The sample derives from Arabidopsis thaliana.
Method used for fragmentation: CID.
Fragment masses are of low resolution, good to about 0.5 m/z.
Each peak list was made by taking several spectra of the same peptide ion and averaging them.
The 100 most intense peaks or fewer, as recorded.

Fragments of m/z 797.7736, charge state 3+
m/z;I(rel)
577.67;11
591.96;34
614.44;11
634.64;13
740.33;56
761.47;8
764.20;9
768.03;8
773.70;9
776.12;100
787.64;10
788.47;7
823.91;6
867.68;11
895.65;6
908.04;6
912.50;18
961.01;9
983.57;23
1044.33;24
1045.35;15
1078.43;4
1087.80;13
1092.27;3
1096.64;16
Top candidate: (+304.21)-SHLENC(+57.02)HLLAAINYK(+304.21)
How sure: 99%
PTMs: an iTRAQ 8-plex tag on the N-terminus, carbamidomethylation on C6 and an iTRAQ 8-plex tag on K15
Chemical formula: C92[13C]14H171N29[15N]2O29S
Intensity explained: 60%
Backbone bonds with an ion: 6 of 14
Protein match: Large ribosomal subunit protein uL10c (RPL10, Q9FY50)
Position in protein: 57-71
Ions assigned: b11++ at 776.12, b10++ at 740.33, b7++ at 591.96, y6+ at 983.57, y5+ at 912.50, y7+ at 1096.64, y2+ at 614.44